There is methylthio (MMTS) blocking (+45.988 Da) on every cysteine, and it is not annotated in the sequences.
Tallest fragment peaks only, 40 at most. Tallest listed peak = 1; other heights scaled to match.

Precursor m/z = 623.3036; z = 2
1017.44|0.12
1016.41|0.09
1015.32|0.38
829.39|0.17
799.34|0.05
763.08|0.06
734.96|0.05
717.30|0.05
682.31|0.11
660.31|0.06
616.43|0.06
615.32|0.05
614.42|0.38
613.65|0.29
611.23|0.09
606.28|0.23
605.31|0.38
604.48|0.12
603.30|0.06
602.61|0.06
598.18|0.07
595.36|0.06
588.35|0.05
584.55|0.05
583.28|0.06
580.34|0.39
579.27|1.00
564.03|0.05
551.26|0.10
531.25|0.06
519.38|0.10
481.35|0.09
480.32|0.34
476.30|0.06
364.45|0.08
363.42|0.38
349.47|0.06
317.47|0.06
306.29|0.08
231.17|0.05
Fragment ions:
ion	m/z
y(5)	519.38
parent-H2O^2	614.42
y(6)	682.31
y(7)	829.39
y(9)	1015.32
y(9) isotope	1016.41
Proposed sequence: TEGEFYGITTK
Estimated confidence: 99%
Error: +0.1 ppm
Bonds covered: 4 of 10
Neutral mass: 1244.593 Da

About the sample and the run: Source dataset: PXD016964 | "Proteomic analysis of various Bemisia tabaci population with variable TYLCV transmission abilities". The biological material was derived from Bemisia tabaci. The sample: material: whole adult insects; medium: cotton seedlings. Peptides were produced with trypsin as the protease. The peptides were measured on LTQ Orbitrap Velos. Fragment masses are of low resolution, good to about 0.5 m/z.